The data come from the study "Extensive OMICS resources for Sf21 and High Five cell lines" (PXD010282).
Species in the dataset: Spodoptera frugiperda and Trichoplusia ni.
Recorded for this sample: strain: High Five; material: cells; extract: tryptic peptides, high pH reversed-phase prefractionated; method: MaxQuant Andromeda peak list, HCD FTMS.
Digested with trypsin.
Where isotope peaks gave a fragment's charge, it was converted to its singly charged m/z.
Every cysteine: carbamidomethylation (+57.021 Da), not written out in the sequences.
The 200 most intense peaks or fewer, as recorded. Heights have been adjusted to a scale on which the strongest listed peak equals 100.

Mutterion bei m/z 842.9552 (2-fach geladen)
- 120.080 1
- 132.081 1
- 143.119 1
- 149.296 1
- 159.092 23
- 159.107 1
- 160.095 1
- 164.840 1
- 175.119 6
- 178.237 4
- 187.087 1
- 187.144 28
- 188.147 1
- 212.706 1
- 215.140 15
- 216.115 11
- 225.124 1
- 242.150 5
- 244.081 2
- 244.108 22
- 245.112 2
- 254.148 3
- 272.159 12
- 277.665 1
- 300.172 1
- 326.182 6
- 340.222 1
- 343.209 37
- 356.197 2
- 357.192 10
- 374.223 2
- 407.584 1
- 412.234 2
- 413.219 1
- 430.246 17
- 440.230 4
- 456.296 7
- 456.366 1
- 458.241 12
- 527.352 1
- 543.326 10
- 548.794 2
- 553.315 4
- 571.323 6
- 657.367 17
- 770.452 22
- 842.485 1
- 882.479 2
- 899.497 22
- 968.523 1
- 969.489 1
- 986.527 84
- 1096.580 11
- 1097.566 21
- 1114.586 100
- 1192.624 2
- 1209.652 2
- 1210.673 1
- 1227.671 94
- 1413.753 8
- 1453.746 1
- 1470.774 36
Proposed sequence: TLGWLQSELNSLPAR 0.99
Monoisotopic mass: 1683.8944 Da; Mass error: +0.8 ppm; Backbone bonds with an ion: 12 of 14; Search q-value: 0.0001; Taxon: Trichoplusia ni; Order not shown by the fragments: T1-L2, P13-A14
Peak labels: imm(W) 159.092; imm(W) iso1 160.095; y_1 175.119; a_2 187.144; a_2 iso1 188.147; b_2 215.140; internal GW-CO 216.115; internal LQ 242.150; internal GW 244.108; internal GW iso1 245.112; b_3-H2O 254.148; b_3 272.159; internal WL 300.172; y_3-NH3 326.182; y_3 343.209; internal LGW 357.192; a_4 430.246; b_4-H2O 440.230; y_4 456.296; b_4 458.241; y_5 543.326; y_10-H2O 2+ 548.794; b_5-H2O 553.315; b_5 571.323; y_6 657.367; y_7 770.452; y_8-NH3 882.479; y_8 899.497; y_9-H2O 968.523; y_9 986.527; y_10-H2O 1096.580; y_10-NH3 1097.566; y_10 1114.586; y_11-H2O 1209.652; y_11 1227.671; y_12 1413.753; y_13-NH3 1453.746; y_13 1470.774